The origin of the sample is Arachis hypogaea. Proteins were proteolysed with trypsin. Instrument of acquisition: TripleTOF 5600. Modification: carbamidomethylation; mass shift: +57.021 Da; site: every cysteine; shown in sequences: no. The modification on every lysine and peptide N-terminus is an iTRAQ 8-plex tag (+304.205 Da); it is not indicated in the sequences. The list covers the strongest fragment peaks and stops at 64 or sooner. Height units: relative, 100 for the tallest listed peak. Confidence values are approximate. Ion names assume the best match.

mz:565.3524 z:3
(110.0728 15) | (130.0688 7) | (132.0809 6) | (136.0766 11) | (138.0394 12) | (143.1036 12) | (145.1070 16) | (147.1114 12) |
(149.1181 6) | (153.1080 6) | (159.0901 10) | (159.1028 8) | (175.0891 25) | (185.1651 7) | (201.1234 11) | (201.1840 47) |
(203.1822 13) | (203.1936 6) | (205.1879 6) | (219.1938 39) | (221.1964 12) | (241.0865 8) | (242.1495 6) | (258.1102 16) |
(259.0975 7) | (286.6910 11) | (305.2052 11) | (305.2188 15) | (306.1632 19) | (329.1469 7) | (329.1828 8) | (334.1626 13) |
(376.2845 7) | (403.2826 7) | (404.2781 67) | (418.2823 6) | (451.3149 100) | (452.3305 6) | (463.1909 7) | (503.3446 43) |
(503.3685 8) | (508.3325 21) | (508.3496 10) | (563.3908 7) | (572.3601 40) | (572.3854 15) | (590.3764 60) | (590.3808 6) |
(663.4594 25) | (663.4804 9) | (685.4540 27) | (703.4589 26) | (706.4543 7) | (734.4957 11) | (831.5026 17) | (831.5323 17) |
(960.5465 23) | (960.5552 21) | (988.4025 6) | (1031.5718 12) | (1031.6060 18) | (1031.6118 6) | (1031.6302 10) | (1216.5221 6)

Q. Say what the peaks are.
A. [(451.3149, "y1"), (663.4804, "y3"), (734.4957, "y4"), (404.2781, "b1"), (503.3446, "b2"), (590.3808, "b3"), (703.4589, "b4"), (831.5323, "b5"), (960.5552, "b6"), (1031.6060, "b7"), (572.3601, "b3-H2O"), (685.4540, "b4-H2O"), (376.2845, "a1")]

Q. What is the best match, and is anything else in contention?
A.
1) VVSLQEAVIK | near certain, 99%

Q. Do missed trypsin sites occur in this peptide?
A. No missed sites.

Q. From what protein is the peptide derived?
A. Uncharacterized protein (Ahy_A04g017068, A0A445D9V5), residues 211 to 220.

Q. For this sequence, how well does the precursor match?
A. The computed m/z is 565.3606; the error is therefore -14.5 ppm.